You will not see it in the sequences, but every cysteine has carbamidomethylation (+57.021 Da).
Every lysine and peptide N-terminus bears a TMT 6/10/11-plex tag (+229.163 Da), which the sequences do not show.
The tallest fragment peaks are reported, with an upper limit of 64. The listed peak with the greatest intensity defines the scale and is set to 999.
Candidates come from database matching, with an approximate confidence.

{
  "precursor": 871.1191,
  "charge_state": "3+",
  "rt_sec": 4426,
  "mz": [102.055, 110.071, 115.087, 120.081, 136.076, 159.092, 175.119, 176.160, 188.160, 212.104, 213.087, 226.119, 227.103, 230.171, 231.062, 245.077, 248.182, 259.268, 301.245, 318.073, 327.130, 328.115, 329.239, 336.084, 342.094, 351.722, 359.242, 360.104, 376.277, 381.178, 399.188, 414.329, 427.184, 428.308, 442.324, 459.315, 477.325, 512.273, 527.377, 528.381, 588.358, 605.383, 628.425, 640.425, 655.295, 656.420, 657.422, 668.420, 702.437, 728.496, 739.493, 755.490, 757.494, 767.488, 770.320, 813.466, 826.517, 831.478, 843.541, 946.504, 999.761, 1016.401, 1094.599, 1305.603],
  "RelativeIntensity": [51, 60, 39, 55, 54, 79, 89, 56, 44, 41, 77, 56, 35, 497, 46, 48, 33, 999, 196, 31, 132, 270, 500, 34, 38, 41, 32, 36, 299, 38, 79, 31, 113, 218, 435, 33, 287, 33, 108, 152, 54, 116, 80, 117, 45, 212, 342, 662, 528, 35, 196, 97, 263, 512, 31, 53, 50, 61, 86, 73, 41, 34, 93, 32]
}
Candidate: VLPEVPN[+0.9840]DVIDN[+0.9840]EDEPQTK (85%); VLPEVPN[+0.9840]DVIDNEDEPQTK picked at isotope +1 (5%)
Mods: deamidation on N7 and deamidation on N12 | Formula: C108[13C]8H185N23[15N]2O42 | Precursor error: +1.4 ppm | Explained intensity: 61% | Backbone bonds with an ion: 12 of 18 | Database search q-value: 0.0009 | Protein match: Probable spore germination lipoprotein YlaJ (ylaJ, O07634) | Position in protein: 159-177 | Measured neutral mass: 2610.335 Da | Residues whose order the peaks leave open: P3-E4, P6-D8, V9-I10, D11-E13
Assignments for the leading candidate: 102.06 [imm(E)], 213.09 [int PN[+0.9840]], 226.12 [int PQ], 227.10 [int PE], 230.17 [whole tag], 231.06 [int N[+0.9840]D], 245.08 [int N[+0.9840]E], 301.25 [a1], 328.12 [int PN[+0.9840]D], 329.24 [b1], 342.09 [int DN[+0.9840]E-H2O], 351.72 [y4++], 360.10 [int DN[+0.9840]E], 376.28 [y1], 414.33 [a2], 427.18 [int VPN[+0.9840]D], 442.32 [b2], 459.32 [y2-H2O], 477.33 [y2], 588.36 [y3-NH3], 605.38 [y3], 640.43 [a4], 655.30 [int PN[+0.9840]DVID], 668.42 [b4], 702.44 [y4], 739.49 [a5], 767.49 [b5], 813.47 [y5-H2O], 831.48 [y5], 946.50 [y6], 1094.60 [b8], 1305.60 [y9]

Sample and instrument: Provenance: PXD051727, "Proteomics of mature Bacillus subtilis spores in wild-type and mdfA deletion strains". Sample organism: Bacillus subtilis PY79. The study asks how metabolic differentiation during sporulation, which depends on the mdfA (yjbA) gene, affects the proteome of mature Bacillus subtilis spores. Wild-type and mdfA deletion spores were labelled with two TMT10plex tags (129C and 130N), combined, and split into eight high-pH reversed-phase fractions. Recorded for this sample: strain: PY79; material: mature spores; extract: high pH reversed-phase peptide fraction; fraction: 1. Digest: trypsin. The spectra were recorded on Orbitrap Fusion.